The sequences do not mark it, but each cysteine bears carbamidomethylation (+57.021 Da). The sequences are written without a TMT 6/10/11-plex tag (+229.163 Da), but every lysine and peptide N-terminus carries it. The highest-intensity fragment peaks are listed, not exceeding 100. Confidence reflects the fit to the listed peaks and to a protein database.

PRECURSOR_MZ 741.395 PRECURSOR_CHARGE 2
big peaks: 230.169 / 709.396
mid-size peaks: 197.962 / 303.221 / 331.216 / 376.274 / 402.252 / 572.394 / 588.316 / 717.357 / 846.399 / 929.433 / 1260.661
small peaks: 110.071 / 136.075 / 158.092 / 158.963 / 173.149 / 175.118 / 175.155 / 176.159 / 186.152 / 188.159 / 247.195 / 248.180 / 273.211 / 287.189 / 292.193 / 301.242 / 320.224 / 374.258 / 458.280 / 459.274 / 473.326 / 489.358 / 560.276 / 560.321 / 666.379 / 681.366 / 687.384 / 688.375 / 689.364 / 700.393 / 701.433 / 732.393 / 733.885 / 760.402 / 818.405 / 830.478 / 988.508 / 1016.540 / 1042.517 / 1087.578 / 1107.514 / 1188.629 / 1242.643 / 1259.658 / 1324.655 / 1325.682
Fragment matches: 376.27 (y1+), 489.36 (y2+), 331.22 (b1+), 402.25 (b2+), 459.27 (b3+), 588.32 (b4+), 717.36 (b5+), 846.40 (b6+), 572.39 (y3-CH4SO+), 701.43 (y4-CH4SO+), 830.48 (y5-CH4SO+), 1016.54 (y7-CH4SO+), 1087.58 (y8-CH4SO+), 929.43 (b7-CH4SO+), 1042.52 (b8-CH4SO+), 303.22 (a1+), 374.26 (a2+), 560.32 (a4+), 689.36 (a5+), 818.41 (a6+), 709.40 (precursor-CH4SO++), 732.39 (precursor-H2O++), 230.17 (cleaved tag)
Shortlist:
1. TAGEEEM[Oxidation]IK, 99%
Mods: oxidation on M7
Chemical formula: C57[13C]8H110N12[15N]2O22S
Matched intensity: 71%
Protein match: Protein FRG1 (Frg1, P97376)
Location: 171-179
Neutral mass: 1480.775 Da
Order not fixed by the main ion series: none

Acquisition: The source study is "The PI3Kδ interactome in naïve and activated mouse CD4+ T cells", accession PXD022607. Source organism: Mus musculus. The sample: material: CD4+ T cell blasts; extract: streptavidin affinity purification; mixed: p110δ-AviTag vs control pull-down, unstimulated vs TCR-stimulated. Enzyme: trypsin. For these measurements the instrument was Q Exactive Plus and fragmentation was done by HCD.